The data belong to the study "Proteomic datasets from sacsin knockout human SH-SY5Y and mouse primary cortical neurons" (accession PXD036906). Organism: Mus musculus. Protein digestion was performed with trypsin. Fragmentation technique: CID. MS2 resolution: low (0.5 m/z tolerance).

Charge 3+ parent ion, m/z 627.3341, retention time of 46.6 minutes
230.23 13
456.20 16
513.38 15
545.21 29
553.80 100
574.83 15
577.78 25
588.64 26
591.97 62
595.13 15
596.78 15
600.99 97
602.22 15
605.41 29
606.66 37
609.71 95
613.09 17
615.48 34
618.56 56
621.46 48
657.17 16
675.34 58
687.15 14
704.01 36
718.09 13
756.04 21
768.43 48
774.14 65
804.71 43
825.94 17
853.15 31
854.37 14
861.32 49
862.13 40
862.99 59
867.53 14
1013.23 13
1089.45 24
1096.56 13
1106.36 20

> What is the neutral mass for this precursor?
Multiplying (m/z − 1.00728) by 3 gives a neutral mass of 1878.980 Da.

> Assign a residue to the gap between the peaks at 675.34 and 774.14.
Observed difference: 98.80. Matching residue: valine (V). Residue mass: 99.07.

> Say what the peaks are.
m/z 553.80: y9++
m/z 774.14: b5
m/z 675.34: b4
m/z 621.46: precursor-H2O+++
m/z 768.43: y13++
m/z 804.71: b12++
m/z 704.01: y12++ or y5
m/z 853.15: b13++ or b6-H2O
m/z 588.64: b9++
m/z 1089.45: y9-NH3
m/z 756.04: b5-H2O
m/z 1106.36: y9
m/z 657.17: b4-H2O
m/z 687.15: y5-NH3
m/z 1013.23: b8

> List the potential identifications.
[TMT6plex]-DENSVPAAYYLRPR, probability 0.99

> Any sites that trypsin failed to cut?
It has none.